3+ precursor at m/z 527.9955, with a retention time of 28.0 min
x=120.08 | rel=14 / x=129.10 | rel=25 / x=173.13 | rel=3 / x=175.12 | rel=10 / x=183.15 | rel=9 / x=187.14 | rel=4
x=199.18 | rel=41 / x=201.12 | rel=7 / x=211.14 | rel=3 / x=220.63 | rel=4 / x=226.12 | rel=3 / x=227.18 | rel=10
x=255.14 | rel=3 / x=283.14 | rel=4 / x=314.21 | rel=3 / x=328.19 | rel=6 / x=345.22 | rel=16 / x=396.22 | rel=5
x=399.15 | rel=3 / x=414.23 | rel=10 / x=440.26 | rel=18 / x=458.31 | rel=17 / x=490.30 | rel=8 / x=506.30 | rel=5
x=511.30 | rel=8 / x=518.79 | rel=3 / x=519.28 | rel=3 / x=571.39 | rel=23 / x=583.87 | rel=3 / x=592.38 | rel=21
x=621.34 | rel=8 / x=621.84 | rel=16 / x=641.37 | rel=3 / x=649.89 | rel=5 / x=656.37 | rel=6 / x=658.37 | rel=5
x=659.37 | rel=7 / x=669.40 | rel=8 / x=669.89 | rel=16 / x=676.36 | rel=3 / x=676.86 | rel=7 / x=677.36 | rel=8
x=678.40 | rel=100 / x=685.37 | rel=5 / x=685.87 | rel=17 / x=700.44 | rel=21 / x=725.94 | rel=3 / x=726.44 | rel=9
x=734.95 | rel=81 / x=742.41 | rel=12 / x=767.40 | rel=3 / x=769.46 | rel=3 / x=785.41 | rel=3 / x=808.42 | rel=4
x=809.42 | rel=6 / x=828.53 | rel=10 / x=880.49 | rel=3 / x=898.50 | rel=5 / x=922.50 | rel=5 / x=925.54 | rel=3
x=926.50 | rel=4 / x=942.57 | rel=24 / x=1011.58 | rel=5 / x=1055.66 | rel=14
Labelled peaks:
175.12 y1 +R
345.22 y3 +GL
458.31 y4 +I
571.39 y5 +L
700.44 y6 +E
828.53 y7 +K
942.57 y8 +N
1055.66 y9 +L
592.38 y10^2 +K
649.89 y11^2 +D
678.40 y12^2 +G
734.95 y13^2 +L
490.30 y13^3
227.18 b2 +IL
1011.58 b9
506.30 b9^2
925.54 y8-17
583.87 y10-17^2
669.40 y12-18^2
669.89 y12-17^2
725.94 y13-18^2
726.44 y13-17^2
199.18 a2
414.23 int. LGDK
Proposed sequence: ILGDKLNKELIGLR
Match confidence: 99%
Modified residues: none | Calculated monoisotopic mass: 1580.9614 Da | Explained intensity: 64% | Cleavages seen: 12 of 13 | From protein: Capsular exopolysaccharide family (Amuc_1413, B2UKW3) | Species: Akkermansia muciniphila

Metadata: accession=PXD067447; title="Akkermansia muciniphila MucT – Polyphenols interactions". The specimen is from Akkermansia muciniphila ATCC BAA-835. Conditions of this sample: strain: MucT (ATCC BAA-835); material: cells; medium: basal medium; treatment: vehicle control; time: 21 h. Digestion: trypsin. MS2 spectra: HCD, acquired on Orbitrap Exploris 480.